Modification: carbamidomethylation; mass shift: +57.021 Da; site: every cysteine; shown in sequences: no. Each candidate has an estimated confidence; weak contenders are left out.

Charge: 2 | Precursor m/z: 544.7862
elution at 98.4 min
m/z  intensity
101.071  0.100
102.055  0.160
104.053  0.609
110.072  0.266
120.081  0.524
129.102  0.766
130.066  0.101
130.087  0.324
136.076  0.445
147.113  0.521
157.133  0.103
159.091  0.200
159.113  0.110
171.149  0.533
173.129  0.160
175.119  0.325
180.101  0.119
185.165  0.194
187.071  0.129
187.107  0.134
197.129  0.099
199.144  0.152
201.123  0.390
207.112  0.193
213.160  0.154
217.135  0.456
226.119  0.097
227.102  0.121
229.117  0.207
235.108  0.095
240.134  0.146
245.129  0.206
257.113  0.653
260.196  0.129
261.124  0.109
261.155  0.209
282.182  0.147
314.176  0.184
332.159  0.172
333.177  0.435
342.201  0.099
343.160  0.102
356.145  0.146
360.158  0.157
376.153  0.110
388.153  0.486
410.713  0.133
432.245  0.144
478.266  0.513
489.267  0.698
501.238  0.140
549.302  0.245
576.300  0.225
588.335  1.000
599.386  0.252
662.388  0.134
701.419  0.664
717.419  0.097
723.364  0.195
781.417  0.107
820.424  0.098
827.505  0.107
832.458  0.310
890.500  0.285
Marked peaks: y1 +K (147.11), y3 +GE (333.18), y4 +V (432.25), y5 +G (489.27), y6 +V (588.34), y7 +I (701.42), y8 +M (832.46), b2 +(fo)-EV (257.11), b3 +M (388.15), b4 +I (501.24), y1-H2O (129.10), y1-NH3 (130.09), a2 (229.12), a3 (360.16), int GVGE (343.16), imm(E) (102.06), imm(M) (104.05)
Match: (fo)-EVMIVGVGEK
Conf.: strong
Other contenders: -
Intensity explained: 44%
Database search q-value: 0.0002
From protein: ATP synthase F(1) complex subunit gamma, mitochondrial (Atp5f1c, Q91VR2)
Residues: 127-136

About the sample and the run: Taxon: Mus musculus. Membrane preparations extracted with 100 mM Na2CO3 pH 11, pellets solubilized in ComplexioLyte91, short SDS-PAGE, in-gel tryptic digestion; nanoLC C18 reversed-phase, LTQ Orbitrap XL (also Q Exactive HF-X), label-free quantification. Experimental condition: genotype: wild type; material: skeletal muscle; extract: integral membrane fraction (carbonate-extracted); time: adult. The digesting enzyme was trypsin.